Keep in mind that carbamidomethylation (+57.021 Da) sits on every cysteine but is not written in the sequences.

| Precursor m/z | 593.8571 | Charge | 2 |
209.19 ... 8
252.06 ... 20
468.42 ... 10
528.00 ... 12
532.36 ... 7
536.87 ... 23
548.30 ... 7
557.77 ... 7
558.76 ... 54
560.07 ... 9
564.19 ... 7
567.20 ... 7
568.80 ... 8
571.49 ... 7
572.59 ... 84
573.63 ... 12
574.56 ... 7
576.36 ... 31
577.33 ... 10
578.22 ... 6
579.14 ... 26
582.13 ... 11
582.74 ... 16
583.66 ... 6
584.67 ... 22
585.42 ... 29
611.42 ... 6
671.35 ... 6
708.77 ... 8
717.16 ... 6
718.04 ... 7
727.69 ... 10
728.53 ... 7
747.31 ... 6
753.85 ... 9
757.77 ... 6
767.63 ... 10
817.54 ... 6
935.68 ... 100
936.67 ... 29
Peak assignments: none
Proposed sequence: no reliable match
Observed mass: 1185.700 Da

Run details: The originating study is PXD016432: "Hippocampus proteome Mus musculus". Species: Mus musculus. The digest was prepared with trypsin. For these measurements the instrument was Orbitrap Fusion ETD and fragmentation was done by CID. The fragment scans are low resolution (about ±0.5 m/z).